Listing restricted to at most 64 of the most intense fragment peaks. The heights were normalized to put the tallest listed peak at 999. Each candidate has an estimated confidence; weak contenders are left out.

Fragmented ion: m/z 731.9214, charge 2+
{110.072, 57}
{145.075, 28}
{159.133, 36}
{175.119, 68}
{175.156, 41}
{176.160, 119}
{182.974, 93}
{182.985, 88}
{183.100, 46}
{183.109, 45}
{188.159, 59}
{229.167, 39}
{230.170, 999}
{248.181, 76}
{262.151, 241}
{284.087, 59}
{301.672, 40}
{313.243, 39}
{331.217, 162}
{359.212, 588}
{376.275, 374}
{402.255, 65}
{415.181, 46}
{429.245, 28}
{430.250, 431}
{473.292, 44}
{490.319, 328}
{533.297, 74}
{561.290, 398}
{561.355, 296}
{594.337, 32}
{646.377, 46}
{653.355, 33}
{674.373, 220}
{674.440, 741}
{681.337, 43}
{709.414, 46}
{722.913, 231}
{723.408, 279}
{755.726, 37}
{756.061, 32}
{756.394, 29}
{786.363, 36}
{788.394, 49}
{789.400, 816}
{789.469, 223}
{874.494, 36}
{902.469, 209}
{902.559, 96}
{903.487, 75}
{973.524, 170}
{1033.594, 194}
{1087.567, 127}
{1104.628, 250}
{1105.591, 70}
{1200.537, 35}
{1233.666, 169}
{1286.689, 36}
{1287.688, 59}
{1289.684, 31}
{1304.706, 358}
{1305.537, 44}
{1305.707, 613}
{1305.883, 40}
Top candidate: [TMT6plex]-EAMLDLANK[TMT6plex] 99%
Modified residues: a TMT 6/10/11-plex tag on the N-terminus and a TMT 6/10/11-plex tag on K9 | Molecular formula: C58[13C]8H113N13[15N]2O19S | Precursor error: +1.1 ppm | Cleavages seen: 8 of 8 | Protein match: Formate dehydrogenase (DQK91_15335, A0A6P1ZEJ8) | Location: 171-179 | Species: Oceanidesulfovibrio marinus | Precursor neutral mass: 1461.828 Da | Order taken from the database: none
Labelled peaks: 230.170 -> cleaved tag, 331.217 -> a1, 359.212 -> b1, 376.275 -> y1, 402.255 -> a2, 430.250 -> b2, 473.292 -> y2-NH3, 490.319 -> y2, 533.297 -> a3, 561.290 -> b3, 561.355 -> y3, 646.377 -> a4, 674.373 -> b4, 674.440 -> y4, 722.913 -> parent-H2O++, 723.408 -> parent-NH3++, 789.400 -> b5, 789.469 -> y5, 973.524 -> b7, 1033.594 -> y7, 1087.567 -> b8, 1104.628 -> y8

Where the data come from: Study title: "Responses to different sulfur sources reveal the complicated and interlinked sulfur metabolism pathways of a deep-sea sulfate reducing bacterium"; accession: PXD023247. The analysed material came from Oceanidesulfovibrio marinus. Sample conditions: run type: fraction series; strain: CS1; material: cells. The peptides result from digestion with trypsin. Recorded with HCD fragmentation (instrument: Q Exactive Plus).